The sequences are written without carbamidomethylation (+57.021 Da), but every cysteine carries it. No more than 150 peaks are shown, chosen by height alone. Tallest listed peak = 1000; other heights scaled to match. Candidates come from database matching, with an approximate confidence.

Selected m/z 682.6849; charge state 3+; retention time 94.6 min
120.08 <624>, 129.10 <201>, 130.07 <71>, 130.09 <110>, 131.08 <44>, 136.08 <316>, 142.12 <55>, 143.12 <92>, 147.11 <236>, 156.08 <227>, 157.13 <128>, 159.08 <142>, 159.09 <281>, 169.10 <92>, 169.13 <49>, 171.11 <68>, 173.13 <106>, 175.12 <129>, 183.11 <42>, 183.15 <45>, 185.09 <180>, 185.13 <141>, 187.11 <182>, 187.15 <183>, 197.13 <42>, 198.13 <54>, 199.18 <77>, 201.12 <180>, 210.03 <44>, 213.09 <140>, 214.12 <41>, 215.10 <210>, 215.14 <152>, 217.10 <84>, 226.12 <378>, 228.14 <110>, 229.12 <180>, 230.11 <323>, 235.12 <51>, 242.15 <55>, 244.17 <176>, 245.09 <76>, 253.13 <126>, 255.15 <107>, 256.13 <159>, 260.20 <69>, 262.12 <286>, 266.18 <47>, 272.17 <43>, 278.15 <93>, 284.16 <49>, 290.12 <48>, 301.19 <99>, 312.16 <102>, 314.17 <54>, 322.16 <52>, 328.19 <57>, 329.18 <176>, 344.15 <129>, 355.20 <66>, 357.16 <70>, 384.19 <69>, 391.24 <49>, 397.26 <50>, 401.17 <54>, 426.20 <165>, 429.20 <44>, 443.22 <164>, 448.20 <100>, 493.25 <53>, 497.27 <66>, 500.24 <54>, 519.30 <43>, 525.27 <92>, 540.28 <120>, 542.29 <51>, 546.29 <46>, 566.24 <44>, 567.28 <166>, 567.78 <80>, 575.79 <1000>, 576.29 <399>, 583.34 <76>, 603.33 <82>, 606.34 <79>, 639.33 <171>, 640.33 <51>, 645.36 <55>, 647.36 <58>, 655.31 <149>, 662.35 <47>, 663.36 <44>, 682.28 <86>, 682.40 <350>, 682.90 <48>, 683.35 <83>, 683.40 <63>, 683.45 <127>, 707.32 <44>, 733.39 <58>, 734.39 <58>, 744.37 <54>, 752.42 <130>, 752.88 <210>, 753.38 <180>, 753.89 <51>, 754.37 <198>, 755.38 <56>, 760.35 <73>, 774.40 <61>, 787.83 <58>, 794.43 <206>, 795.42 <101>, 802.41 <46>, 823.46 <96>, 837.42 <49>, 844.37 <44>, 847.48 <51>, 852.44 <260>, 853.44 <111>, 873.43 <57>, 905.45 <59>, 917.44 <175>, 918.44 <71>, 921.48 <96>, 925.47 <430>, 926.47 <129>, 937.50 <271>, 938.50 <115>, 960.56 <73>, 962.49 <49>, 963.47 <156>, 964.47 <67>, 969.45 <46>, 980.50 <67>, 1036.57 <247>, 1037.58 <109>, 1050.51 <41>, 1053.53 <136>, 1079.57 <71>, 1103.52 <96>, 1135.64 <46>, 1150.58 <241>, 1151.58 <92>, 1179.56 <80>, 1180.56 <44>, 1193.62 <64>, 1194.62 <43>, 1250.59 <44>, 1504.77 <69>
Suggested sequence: VDIDVPDVNVQGPDWHLK, probability 99%
Modifications: none
Backbone bonds with an ion: 13 of 17
Protein match: Neuroblast differentiation-associated protein AHNAK (AHNAK, Q09666)
Taxon: Homo sapiens
Peak labels: 129.10 is y1-18, 130.09 is y1-17, 147.11 is y1, 159.09 is W immonium, 187.11 is a2, 215.10 is b2, 260.20 is y2, 312.16 is internal DVP, 328.19 is b3, 344.15 is internal DID, 397.26 is y3, 426.20 is internal PDVN, 443.22 is b4, 525.27 is internal PDVNV, 542.29 is b5, 583.34 is y4, 639.33 is b6, 640.33 is b6+i, 744.37 is y13-17^2, 752.88 is y13^2, 753.38 is y13^2+i, 753.89 is y13^2+2i, 852.44 is y7, 853.44 is y7+i, 962.49 is y8-18, 963.47 is y8-17, 964.47 is y8-17+i, 980.50 is y8, 1079.57 is y9, 1193.62 is y10, 1194.62 is y10+i, 1504.77 is y13

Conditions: Material from Homo sapiens was analysed. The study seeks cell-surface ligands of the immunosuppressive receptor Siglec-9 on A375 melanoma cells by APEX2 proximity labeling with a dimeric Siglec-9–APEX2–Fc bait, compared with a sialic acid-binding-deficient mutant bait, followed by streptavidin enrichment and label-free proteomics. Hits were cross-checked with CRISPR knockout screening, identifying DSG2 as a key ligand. Sample conditions: strain: A375 melanoma cell line; material: cells; extract: streptavidin enrichment of biotinylated proteins. The protease used was trypsin. The spectra come from Q Exactive, and fragmentation was by HCD.